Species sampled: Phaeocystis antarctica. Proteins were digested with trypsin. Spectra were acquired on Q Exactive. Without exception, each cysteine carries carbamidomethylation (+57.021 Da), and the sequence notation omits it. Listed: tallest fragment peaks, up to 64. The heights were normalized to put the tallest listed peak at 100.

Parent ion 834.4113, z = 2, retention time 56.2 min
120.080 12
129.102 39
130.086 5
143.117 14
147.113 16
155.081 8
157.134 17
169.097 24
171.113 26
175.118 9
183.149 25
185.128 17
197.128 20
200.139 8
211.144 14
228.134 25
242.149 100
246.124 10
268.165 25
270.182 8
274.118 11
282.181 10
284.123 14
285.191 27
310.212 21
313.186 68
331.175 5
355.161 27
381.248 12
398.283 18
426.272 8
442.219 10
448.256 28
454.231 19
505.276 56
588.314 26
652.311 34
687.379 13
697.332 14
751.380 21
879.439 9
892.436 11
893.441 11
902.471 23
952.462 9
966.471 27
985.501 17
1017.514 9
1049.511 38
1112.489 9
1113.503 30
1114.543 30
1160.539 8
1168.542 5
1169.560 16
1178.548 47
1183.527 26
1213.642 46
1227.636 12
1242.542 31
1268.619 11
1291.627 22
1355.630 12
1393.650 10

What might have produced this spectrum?
AGLALEM(+15.99)SQVM(+15.99)GPGFK, probability 0.99

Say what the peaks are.
y1 at 147.113 | y4 at 448.256 | y5 at 505.276 | y6 at 652.311 | y7 at 751.380 | y8 at 879.439 | y9 at 966.471 | y10 at 1113.503 | y11 at 1242.542 | y12 at 1355.630 | b3 at 242.149 | b4 at 313.186 | b5 at 426.272 | y1-18 at 129.102 | y1-17 at 130.086 | y6-64 at 588.314 | y7-64 at 687.379 | y9-64 at 902.471 | y10-64 at 1049.511 | y11-64 at 1178.548 | y12-64 at 1291.627 | a4 at 285.191 | Imm-F at 120.080

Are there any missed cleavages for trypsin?
No site was missed.

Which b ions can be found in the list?
b3, b4 and b5.